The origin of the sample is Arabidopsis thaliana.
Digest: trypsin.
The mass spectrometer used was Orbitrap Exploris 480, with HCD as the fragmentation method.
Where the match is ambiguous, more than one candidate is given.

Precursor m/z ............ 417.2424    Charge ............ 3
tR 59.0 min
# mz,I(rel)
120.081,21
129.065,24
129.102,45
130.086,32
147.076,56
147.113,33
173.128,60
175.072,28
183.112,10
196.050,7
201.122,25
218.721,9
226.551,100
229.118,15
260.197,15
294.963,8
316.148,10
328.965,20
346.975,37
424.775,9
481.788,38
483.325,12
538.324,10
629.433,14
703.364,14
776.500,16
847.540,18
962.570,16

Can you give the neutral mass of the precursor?
1248.705 Da, i.e. (m/z − 1.00728) × 3.

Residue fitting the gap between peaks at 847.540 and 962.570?
Gap 115.030: aspartate (D), residue mass 115.027.

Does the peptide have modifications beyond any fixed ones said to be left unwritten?
No, none to report.

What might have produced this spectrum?
SSLDAFKQILK, 0.99

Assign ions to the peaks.
imm. F: 120.081
y1-H2O: 129.102
y1-NH3: 130.086
a2: 147.076
y1: 147.113
int(SL-CO): 173.128
b2: 175.072
int(SL-H2O): 183.112
int(SL): 201.122
int(LD): 229.118
y2: 260.197
int(SLD): 316.148
y8++: 481.788
y9++: 538.324
y5: 629.433
y6: 776.500
y7: 847.540
y8: 962.570

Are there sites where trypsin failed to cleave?
Missed cleavages: 1; C-terminal to K7.